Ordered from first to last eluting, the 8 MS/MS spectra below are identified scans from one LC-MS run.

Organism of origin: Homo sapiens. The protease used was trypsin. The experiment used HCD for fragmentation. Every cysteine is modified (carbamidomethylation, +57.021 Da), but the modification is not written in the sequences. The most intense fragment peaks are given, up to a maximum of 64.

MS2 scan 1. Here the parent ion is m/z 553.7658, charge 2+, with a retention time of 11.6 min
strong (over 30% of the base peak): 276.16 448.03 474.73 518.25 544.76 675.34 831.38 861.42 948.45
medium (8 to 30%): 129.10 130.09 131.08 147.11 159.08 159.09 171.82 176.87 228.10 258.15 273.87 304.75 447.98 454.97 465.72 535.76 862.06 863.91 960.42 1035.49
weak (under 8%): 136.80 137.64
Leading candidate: ASSWNREEK
Confidence: secure, 99%
Precursor neutral mass: 1105.517 Da
Peak assignments:
y7(2+) 474.73
y8(2+) 518.25
y7 948.45
y6 861.42
y5 675.34
b7 831.38
p-18(2+) 544.76
y2 276.16
y1 147.11
b8 960.42
a2 131.08
imm(W) 159.09
y2-18 258.15
y7-18(2+) 465.72
b2 159.08
y1-17 130.09
y8 1035.49
y1-18 129.10
b3-18 228.10

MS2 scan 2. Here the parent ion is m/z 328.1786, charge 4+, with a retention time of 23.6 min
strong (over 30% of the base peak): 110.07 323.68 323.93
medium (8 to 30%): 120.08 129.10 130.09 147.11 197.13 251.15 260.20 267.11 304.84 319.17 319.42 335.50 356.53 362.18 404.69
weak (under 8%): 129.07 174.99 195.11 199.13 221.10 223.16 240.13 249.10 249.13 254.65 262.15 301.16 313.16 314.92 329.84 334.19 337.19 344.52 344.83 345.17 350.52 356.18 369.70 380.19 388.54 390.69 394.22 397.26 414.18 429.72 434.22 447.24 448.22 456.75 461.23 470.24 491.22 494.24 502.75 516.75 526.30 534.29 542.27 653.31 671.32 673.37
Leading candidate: ELHEKFEHLK
Confidence: secure, 99%
Precursor neutral mass: 1308.685 Da
Peak assignments:
p-18(4+) 323.68
p-17(4+) 323.93
imm(H) 110.07
y8(3+) 356.53
y1-18 129.10
imm(F) 120.08
b5(2+) 319.17
b3-18 362.18
y1-17 130.09
y1 147.11
y2 260.20
internal HE 267.11
internal LH 251.15
y5(2+) 337.19
b8-18(2+) 516.75
internal HE-18 249.10
y9(3+) 394.22
b4-18 491.22
y4 526.30
y3 397.26
b9(3+) 388.54
internal FEH 414.18
y7-18(2+) 456.75
b7-18(2+) 448.22
internal LH-28 223.16
y4-18(2+) 254.65
y5 673.37
y3(2+) 199.13
b3 380.19
y8(2+) 534.29
internal HEKF 542.27

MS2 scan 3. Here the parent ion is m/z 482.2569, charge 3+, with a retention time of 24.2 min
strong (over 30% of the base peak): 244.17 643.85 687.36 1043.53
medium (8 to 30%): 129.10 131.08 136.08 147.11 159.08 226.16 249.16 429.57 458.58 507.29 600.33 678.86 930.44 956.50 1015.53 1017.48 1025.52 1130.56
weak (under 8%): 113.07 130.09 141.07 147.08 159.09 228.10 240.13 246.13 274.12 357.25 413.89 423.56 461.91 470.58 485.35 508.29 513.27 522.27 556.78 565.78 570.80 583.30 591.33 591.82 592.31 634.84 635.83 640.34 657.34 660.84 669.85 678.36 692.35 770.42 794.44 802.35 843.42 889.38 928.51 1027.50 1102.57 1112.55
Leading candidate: ASSWNREEKIPK
Confidence: secure, 99%
Precursor neutral mass: 1443.749 Da
Peak assignments:
y2 244.17
y10(2+) 643.85
y11(2+) 687.36
a2 131.08
y2-18 226.16
y1-18 129.10
y9(2+) 600.33
b2 159.08
y1 147.11
y8(2+) 507.29
y10(3+) 429.57
y11-18(2+) M+1 678.86
y11(3+) 458.58
imm(W) 159.09
y10-18(2+) 634.84
y3 357.25
y11-18(2+) 678.36
y1-17 130.09
internal SW-28 246.13
b3-18 228.10
y9-17(2+) 591.82
y9-18(2+) 591.33
internal SW 274.12
y4 485.35
b2-18 141.07

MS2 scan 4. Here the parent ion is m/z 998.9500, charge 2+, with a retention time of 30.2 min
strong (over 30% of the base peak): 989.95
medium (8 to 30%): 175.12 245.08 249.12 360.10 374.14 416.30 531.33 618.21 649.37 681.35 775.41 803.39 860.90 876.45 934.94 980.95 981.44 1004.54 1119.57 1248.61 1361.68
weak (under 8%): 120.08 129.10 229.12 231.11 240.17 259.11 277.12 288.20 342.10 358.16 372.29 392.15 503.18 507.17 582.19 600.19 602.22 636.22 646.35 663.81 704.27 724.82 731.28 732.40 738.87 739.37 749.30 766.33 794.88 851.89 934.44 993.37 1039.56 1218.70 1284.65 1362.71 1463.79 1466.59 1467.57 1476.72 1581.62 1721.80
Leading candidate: EFDEDLEDKTEN(deam)DKIR
Confidence: secure, 99%
Precursor neutral mass: 1995.885 Da
Peak assignments:
p-18(2+) 989.95
y3 416.30
y9 1119.57
y7 876.45
y8 1004.54
y10 1248.61
y4 531.33
y13(2+) 803.39
y11 1361.68
y11(2+) 681.35
y1 175.12
y14(2+) 860.90
b3-18 374.14
internal DE 245.08
y15(2+) M+1 934.94
y6 775.41
b5-18 618.21
a2 249.12
internal DED 360.10
y12(2+) M+1 739.37
b5 636.22
y12 1476.72
y15(2+) 934.44
y12(2+) 738.87
y5 646.35
b6 749.30
b13 1581.62
b12 1466.59
b4-18 503.18
internal EDL 358.16
y14-18(2+) 851.89
b2-18 259.11
internal DED-18 342.10
b8 993.37
imm(F) 120.08
b2 277.12
b3 392.15
internal FDED 507.17
internal DL 229.12
y2 288.20

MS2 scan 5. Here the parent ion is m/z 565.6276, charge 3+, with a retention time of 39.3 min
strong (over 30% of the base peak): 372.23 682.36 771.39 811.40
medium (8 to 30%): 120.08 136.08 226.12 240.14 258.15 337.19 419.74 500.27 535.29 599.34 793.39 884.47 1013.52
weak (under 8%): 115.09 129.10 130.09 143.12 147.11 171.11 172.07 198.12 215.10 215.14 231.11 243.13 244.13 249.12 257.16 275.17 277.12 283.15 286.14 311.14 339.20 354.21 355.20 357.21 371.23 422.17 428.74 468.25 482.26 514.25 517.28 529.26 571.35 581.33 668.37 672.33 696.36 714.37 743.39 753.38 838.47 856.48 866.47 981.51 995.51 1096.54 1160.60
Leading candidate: KELEVN(deam)GIEFYPQK
Confidence: secure, 99%
Precursor neutral mass: 1693.861 Da
Peak assignments:
y3 372.23
b7 771.39
y6 811.40
y5 682.36
y4 535.29
imm(Y) 136.08
internal PQ 226.12
b8 884.47
b5 599.34
y6-18 793.39
imm(F) 120.08
b4 500.27
b9 1013.52
b2 258.15
b2-18 240.14
b6 714.37
b7-18 753.38
y1-18 129.10
b6-18 696.36
b8-18 866.47
y1 147.11
internal GI-28 143.12
internal EL 243.13
y2 275.17
y3-18 354.21
internal FY-28 283.15
b3 371.23
b5-18 581.33
a8 856.48
y3-17 355.20
internal PQ-28 198.12
b4-18 482.26
internal EF-28 249.12
y2-18 257.16
a7 743.39
y4-18 517.28
y8 981.51
internal VN(deam) 215.10
y1-17 130.09
internal N(deam)GI 286.14
internal FY 311.14
b9-18 995.51
a5 571.35
internal EL-28 215.14
internal EF 277.12
internal GI 171.11
y9 1096.54

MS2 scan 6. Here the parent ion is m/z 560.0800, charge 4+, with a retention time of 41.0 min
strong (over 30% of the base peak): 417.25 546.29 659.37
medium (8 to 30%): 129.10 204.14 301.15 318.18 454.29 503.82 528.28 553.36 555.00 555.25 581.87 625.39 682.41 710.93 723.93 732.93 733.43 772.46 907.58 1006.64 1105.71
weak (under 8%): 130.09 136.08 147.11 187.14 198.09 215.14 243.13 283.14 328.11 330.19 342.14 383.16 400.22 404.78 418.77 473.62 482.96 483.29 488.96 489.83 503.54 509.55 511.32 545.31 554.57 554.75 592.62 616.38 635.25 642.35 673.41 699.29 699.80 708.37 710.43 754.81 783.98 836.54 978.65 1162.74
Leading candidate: IKDRLPLAVVGSNTIIEVNGK with an M+1 precursor
Confidence: probable, 85%
Precursor neutral mass: 2236.291 Da (M+1 peak)
Peak assignments:
y6 659.37
y5 546.29
y4 417.25
y3 318.18
b9(2+) 503.82
b14(2+) M+1 733.43
b14(2+) 732.93
b9 1006.64
b14-18(2+) 723.93
y1-18 129.10
b10(2+) 553.36
b13(2+) 682.41
y7 772.46
y5-18 528.28
y2 204.14
b11(2+) 581.87
b8 907.58
b8(2+) 454.29
b12(2+) 625.39
y3-17 301.15
b10 1105.71
internal IE 243.13
b13-18(2+) 673.41
b12-18(2+) 616.38
y4-17 400.22
b14(3+) 488.96
y1 147.11
y6(2+) 330.19
y6-17 642.35
internal TI 215.14
b11 1162.74
internal TI-28 187.14
b7 836.54
b7(2+) 418.77
y1-17 130.09
a9 978.65

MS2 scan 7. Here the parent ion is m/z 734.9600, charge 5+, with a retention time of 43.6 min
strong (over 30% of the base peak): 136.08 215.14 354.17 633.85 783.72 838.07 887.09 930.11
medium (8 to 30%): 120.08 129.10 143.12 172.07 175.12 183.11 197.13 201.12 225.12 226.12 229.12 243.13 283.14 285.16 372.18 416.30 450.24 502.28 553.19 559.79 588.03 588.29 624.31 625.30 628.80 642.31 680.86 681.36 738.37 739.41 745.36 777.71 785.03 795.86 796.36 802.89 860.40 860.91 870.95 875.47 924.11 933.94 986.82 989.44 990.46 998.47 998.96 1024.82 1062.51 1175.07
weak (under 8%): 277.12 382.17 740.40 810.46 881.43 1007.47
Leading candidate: KELEVNGIEFYPQKEFDEDLEDKTENDKIR
Confidence: secure, 99%
Precursor neutral mass: 3669.764 Da
Peak assignments:
y19(3+) 783.72
y22(3+) 930.11
y20(3+) 838.07
internal EL-28 215.14
internal ELE-18 354.17
imm(Y) 136.08
y21(3+) 887.09
imm(F) 120.08
y10(2+) 624.31
internal EL-18 225.12
internal EL 243.13
y12(2+) 738.37
y19(2+) 1175.07
internal EV-28 201.12
y24(3+) 986.82
internal PQ 226.12
y11(2+) M+1 681.36
y13(2+) 802.89
y9(2+) 559.79
y7 875.47
internal NGI 285.16
y11(2+) 680.86
y14(2+) M+1 860.91
y15(2+) 933.94
y8(2+) 502.28
y16(2+) 998.47
y1 175.12
y25(3+) 1024.82
internal NG 172.07
y3 416.30
internal ELE 372.18
y16-18(2+) 989.44
y14(2+) 860.40
y17(2+) 1062.51
internal EV 229.12
internal EF 277.12

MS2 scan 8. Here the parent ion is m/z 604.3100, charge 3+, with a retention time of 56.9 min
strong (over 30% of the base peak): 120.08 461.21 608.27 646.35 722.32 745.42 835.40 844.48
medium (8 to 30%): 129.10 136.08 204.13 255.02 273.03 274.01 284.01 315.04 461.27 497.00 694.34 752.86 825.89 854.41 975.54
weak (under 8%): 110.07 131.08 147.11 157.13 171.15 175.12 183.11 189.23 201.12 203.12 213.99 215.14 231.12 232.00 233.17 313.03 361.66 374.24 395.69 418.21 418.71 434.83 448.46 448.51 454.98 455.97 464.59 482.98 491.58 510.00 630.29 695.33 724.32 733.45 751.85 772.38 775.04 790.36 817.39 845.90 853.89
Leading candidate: QGFEFNIMVVGQSGLGK
Confidence: secure, 99%
Precursor neutral mass: 1809.908 Da
Peak assignments:
y7 646.35
y8 745.42
imm(F) 120.08
y9 844.48
y1-18 129.10
y2 204.13
y5 461.27
y10 975.54
y1 147.11
y4 374.24